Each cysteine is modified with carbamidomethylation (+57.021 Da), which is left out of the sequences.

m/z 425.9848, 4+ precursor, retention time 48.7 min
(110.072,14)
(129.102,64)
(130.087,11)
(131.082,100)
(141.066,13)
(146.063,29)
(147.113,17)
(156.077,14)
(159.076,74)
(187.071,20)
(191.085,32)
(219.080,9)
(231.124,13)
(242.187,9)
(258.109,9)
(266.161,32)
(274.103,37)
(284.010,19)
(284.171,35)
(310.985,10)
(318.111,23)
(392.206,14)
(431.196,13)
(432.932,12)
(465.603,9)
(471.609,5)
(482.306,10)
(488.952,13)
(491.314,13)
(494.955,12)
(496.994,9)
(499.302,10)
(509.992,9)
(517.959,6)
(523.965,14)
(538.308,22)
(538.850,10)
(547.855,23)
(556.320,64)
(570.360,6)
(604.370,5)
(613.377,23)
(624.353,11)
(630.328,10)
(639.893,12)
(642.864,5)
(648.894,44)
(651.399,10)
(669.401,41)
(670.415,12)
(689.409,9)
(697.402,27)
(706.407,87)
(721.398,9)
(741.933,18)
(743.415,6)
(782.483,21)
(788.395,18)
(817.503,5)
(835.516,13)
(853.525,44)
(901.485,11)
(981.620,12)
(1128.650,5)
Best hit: MSADAMLKALLGSKHK (99%)
PTMs: none
Calculated mass: 1699.9113 Da
Error: -0.7 ppm
Explained intensity: 81%
Cleavages seen: 14 of 15
Protein's organism: Homo sapiens
Ions assigned:
- immonium H, 110.072
- y1-18, 129.102
- y1-17, 130.087
- int. SA-28, 131.082
- int. SA-18, 141.066
- y1, 147.113
- int. SA, 159.076
- int. AD, 187.071
- a2, 191.085
- b2, 219.080
- int. LK, 242.187
- int. ADA, 258.109
- y2-18, 266.161
- int. SAD, 274.103
- y2, 284.171
- int. DAM, 318.111
- int. DAML, 431.196
- y12^3, 432.932
- y9-18^2, 482.306
- y9^2, 491.314
- y14^3, 494.955
- y4, 499.302
- y15^3, 523.965
- y5-18, 538.308
- y10-18^2, 538.850
- y10^2, 547.855
- y5, 556.320
- y11-18^2, 604.370
- y11^2, 613.377
- y12-18^2, 639.893
- y12^2, 648.894
- y6-18, 651.399
- y6, 669.401
- y13-18^2, 697.402
- y13^2, 706.407
- y14^2, 741.933
- y7, 782.483
- y8-18, 835.516
- y8, 853.525
- y9, 981.620

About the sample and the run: Sample species: Homo sapiens. Peptides were produced with trypsin as the protease. How were the ions fragmented? By HCD.